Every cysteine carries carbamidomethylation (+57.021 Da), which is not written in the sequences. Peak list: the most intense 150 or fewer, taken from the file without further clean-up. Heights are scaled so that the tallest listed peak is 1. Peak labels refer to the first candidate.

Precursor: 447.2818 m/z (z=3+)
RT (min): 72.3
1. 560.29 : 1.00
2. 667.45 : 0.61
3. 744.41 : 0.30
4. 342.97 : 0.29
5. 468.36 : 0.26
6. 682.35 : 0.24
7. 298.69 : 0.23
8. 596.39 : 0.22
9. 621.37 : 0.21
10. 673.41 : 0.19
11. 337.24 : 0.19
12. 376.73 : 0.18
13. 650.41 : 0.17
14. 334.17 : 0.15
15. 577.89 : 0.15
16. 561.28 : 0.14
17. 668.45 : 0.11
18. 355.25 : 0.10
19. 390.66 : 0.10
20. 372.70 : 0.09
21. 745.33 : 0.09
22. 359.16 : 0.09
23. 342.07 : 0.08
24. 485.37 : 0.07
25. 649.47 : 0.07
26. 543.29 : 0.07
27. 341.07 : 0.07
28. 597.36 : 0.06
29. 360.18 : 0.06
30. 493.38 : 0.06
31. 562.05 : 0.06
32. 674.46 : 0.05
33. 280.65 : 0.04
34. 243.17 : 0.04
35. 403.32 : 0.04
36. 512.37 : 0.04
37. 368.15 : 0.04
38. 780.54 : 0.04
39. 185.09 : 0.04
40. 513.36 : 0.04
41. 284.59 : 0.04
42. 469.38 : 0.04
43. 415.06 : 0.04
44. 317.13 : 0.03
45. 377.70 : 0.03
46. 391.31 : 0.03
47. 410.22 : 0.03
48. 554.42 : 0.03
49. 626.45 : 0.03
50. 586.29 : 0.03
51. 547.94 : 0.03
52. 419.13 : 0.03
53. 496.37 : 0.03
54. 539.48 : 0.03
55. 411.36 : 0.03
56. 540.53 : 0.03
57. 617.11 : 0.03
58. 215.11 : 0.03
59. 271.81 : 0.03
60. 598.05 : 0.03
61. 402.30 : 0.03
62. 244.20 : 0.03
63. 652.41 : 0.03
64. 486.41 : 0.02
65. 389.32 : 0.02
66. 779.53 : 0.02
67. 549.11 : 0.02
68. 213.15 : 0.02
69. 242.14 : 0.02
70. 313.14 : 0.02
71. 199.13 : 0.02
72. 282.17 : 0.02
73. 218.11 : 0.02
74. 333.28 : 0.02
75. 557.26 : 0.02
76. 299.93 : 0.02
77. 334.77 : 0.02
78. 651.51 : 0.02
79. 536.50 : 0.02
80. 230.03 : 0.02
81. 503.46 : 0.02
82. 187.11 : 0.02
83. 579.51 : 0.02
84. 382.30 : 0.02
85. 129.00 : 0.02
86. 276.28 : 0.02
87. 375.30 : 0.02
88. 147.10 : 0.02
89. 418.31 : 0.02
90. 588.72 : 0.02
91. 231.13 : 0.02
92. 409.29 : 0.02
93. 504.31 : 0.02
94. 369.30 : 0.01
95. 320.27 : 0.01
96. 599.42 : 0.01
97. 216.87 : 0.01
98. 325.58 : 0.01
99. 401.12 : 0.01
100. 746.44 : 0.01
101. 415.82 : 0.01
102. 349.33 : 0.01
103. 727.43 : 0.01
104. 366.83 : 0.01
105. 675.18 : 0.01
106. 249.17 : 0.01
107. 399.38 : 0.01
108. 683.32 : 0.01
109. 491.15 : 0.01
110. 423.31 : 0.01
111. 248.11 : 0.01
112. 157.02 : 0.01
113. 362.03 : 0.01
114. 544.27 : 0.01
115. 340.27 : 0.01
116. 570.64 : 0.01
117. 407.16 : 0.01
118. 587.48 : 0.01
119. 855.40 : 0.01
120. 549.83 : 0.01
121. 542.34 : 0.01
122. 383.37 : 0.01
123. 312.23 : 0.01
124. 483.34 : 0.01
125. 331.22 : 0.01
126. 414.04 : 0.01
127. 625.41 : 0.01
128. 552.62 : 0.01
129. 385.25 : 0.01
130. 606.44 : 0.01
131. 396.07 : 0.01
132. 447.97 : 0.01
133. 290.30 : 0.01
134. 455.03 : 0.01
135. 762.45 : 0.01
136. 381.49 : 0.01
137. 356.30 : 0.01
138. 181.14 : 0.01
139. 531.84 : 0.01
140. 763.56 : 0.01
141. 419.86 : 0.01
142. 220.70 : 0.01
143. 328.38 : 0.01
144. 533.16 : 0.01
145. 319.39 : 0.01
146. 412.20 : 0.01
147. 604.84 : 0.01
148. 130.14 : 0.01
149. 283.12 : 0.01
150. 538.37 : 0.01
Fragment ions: 218.11 [y2], 317.13 [y3], 560.29 [y5], 673.41 [y6], 744.41 [y7], 372.70 [y7++], 242.14 [b2], 355.25 [b3], 468.36 [b4], 596.39 [b5], 298.69 [b5++], 667.45 [b6], 334.17 [b6++], 780.54 [b7], 390.66 [b7++], 543.29 [y5-NH3], 649.47 [b6-H2O], 650.41 [b6-NH3], 337.24 [y6++ or b3-H2O], 356.30 [b3 isotope], 469.38 [b4 isotope], 544.27 [y5-NH3 isotope], 561.28 [y5 isotope], 651.51 [b6-NH3 isotope], 668.45 [b6 isotope], 674.46 [y6 isotope], 745.33 [y7 isotope]
Putative peptide: KLIIQAIQDVAK (0.99)
Modifications: none
Formula: C61H110N16O17
Precursor mass error: +0.1 ppm
Share of listed intensity explained: 54%
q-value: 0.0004
Source protein: Transcription termination/antitermination protein NusA (nusA, Q5ZZV4)
Protein's organism: Mesomycoplasma hyopneumoniae
Residues whose order the peaks leave open: K1-L2, Q8-D9, A11-K12

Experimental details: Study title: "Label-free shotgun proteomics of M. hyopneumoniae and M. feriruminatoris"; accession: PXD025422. Species listed for the study: Mesomycoplasma hyopneumoniae 232 and Mycoplasma feriruminatoris. Enzyme used for proteolysis: trypsin. How were the spectra acquired? On LTQ Orbitrap Velos, using CID. Low-resolution MS/MS; allow 0.5 m/z on fragment masses.